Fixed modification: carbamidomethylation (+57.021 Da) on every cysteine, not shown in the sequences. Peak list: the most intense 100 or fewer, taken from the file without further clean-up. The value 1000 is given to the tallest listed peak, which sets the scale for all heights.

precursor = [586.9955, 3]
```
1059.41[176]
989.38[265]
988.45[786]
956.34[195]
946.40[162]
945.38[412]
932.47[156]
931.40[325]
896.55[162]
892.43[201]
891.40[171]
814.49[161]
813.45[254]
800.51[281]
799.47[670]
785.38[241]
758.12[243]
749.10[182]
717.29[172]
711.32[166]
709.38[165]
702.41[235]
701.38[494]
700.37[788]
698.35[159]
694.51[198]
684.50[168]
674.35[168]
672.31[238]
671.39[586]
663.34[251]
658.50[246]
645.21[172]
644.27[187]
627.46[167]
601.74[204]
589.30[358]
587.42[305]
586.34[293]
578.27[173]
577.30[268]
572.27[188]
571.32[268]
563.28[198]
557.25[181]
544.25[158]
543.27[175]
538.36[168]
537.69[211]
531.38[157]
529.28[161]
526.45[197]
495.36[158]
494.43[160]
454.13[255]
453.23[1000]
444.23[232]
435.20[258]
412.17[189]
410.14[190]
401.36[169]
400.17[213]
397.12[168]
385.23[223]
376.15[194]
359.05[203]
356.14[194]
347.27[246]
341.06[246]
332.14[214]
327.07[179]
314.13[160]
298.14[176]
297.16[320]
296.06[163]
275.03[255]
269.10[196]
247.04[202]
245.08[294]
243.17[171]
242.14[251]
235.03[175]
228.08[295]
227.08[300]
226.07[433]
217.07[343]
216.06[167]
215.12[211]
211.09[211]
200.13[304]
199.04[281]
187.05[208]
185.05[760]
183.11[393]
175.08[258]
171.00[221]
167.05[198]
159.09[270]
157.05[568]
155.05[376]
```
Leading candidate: FPQALTSNTPLK[Label:13C(6)15N(2)]PSNK[Label:13C(6)15N(2)] (very strong, 99%)
Modified residues: a heavy SILAC label on K12 and a heavy SILAC label on K16 | Chemical formula: C66[13C]12H127N17[15N]4O24 | Calculated monoisotopic mass: 1757.9647 Da | Mass error: -0.0 ppm | Intensity explained: 22% | Backbone bonds with an ion: 9 of 15 | Taxon: Homo sapiens | Order not shown by the fragments: F1-P2, Q3-A4, T6-T9, P10-L11
Fragment annotation:
- y_1+, 155.05
- a_2+, 217.07
- b_2+, 245.08
- y_2+, 269.10
- y_3+, 356.14
- y_4-H2O+, 435.20
- b_4+, 444.23
- y_4+, 453.23
- y_4+ 13C, 454.13
- b_10++ or a_5+, 529.28
- b_5+, 557.25
- y_5-H2O+, 571.32
- y_5+, 589.30
- y_11++, 601.74
- y_12++, 658.50
- y_14++, 758.12
- y_7+, 799.47
- y_7+ 13C, 800.51

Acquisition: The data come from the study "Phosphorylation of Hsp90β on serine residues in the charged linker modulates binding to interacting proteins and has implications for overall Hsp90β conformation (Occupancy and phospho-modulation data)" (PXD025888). The sample was prepared from Homo sapiens. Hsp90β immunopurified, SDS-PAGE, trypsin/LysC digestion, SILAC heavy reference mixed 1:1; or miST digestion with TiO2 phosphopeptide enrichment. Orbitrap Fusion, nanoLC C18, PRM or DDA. Source instrument: Orbitrap Fusion. Expect fragment mass errors of up to 0.5 m/z.